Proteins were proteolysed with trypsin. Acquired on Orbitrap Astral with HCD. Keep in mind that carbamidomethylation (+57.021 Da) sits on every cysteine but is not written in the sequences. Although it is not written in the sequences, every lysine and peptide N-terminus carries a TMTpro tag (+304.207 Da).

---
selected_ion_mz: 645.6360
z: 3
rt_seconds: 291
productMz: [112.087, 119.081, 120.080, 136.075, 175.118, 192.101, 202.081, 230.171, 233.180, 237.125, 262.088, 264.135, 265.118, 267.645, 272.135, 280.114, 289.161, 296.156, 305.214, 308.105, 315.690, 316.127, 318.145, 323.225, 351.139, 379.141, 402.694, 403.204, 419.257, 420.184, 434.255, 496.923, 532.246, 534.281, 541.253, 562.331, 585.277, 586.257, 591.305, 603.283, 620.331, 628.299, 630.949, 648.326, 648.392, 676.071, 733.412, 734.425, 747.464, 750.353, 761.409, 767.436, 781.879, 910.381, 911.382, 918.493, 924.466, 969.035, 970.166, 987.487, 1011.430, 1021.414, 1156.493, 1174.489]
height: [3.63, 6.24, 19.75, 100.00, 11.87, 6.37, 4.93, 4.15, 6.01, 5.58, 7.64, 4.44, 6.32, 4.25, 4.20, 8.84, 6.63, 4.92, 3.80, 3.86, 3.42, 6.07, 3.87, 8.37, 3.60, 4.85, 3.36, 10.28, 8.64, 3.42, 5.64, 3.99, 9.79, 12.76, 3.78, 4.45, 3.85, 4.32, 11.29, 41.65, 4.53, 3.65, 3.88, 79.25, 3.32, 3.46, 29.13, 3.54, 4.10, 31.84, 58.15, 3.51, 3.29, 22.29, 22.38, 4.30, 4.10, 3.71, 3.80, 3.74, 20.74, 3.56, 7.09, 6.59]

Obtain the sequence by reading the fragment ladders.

The precursor at m/z 645.6360, charge 3+, has a neutral mass of 1933.886 Da.

y series from the C-terminal end, starting value H2O + H+ (19.018):
y1 175.118: +156.100 = R
y2 289.161: +114.043 = N
y3 403.204: +114.043 = N
y4 532.246: +129.042 = E
y5 603.283: +71.037 = A
y6 750.353: +147.070 = F
y7 910.381: +160.028 = C(+57.02)
y8 1011.430: +101.049 = T
y9 1174.489: +163.059 = Y
MH+ - last y ion: 760.40 = a gap of unknown composition

b series, read from the N-terminus, starting from a proton (1.007):
b1 419.257: +418.250 = N with the terminal +304.21
b2 534.281: +115.024 = D
b3 591.305: +57.024 = G
b4 648.326: +57.021 = G
b5 761.409: +113.083 = L/I
b6 924.466: +163.057 = Y

The matching peptide is NDGGIYTCFAENNR; 1933.891 Da is its calculated mass. Note that the steps do not separate L from I.

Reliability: firm, 99%
Annotation: 136.075 Y immonium | 648.326 b4 | 761.409 b5 | 603.283 y5 | 750.353 y6 | 733.412 a5 | 911.382 y7+i | 910.381 y7 | 1011.430 y8 | 120.080 F immonium | 534.281 b2 | 175.118 y1 | 591.305 b3 | 403.204 y3 | 532.246 y4 | 419.257 b1 | 289.161 y2 | 1174.489 y9 | 265.118 int(YT) | 379.141 int(CFA) | 620.331 a4 | 586.257 y5-NH3 | 272.135 y2-NH3 | 924.466 b6 | 308.105 int(CF) | 585.277 y5-H2O | 305.214 whole tag | 112.087 R-NH3 immonium